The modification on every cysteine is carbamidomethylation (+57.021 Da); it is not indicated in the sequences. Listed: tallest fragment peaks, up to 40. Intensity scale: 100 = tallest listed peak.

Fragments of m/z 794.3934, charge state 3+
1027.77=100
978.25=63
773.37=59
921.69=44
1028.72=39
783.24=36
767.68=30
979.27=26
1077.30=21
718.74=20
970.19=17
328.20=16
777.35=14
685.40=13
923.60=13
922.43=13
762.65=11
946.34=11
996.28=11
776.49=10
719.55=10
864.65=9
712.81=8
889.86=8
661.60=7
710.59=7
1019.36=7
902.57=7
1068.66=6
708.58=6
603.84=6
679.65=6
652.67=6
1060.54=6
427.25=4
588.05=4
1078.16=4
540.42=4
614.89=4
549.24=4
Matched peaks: y6 708.58, y8 923.60, y13(2+) 783.24, y14(2+) 864.65, y15(2+) 921.69, y15(3+) 614.89, y16(2+) 978.25, y17(2+) 1027.77, y17(3+) 685.40, y18(2+) 1077.30, b3 328.20, b4 427.25, b5 540.42, y12(2+) or y18(3+) 718.74
Likeliest peptide: NNVVINYKDM[Oxidation]NHTNSYGIIR
Confidence in the match: firm, 99%
Mods: oxidation on M10 | Elemental formula: C102H161N31O33S | Error: -0.4 ppm | Intensity explained: 51% | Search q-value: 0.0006 | From protein: Pre-mRNA-processing-splicing factor 8 (PRPF8, Q6P2Q9) | Residues: 1013-1032 | Protein's organism: Homo sapiens | Order taken from the database: K8-H12, T13-N14, S15-R20

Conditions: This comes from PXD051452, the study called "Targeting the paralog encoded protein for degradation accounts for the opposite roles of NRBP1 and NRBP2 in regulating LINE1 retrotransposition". Species of origin: Homo sapiens. The sample: strain: MCF-7; material: cells; extract: immunoprecipitate, in-gel trypsin digest. For digestion, trypsin was used. The fragment scans are low resolution (about ±0.5 m/z).